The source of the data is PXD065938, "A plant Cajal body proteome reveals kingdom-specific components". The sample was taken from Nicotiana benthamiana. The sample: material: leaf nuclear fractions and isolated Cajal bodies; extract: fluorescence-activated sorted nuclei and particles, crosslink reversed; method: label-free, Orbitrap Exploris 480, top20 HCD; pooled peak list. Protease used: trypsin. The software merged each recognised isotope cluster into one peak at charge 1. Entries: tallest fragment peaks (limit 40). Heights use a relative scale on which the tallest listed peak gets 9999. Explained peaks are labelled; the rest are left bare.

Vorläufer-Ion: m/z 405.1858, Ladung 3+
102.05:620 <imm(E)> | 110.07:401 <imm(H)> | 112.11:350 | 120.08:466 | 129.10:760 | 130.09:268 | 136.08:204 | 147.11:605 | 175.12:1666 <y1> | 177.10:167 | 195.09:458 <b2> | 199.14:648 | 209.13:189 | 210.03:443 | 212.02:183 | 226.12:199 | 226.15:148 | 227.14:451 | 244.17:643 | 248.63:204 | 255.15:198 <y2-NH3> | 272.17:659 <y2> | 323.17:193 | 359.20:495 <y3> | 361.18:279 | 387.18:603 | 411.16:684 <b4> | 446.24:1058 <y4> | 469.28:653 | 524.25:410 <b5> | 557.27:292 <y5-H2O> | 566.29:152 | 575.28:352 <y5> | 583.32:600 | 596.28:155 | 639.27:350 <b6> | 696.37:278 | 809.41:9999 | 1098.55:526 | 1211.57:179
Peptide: GHTDLDESSPR
Estimated probability: 0.99
PTMs: none; Chemical formula: C48H76N16O21; Calculated monoisotopic mass: 1212.5371 Da; Mass error: -1.3 ppm; Share of listed intensity explained: 28%; Cleavages seen: 8 of 10; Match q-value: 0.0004; Neutral mass: 1212.536 Da; Order taken from the database: G1-H2, T3-D4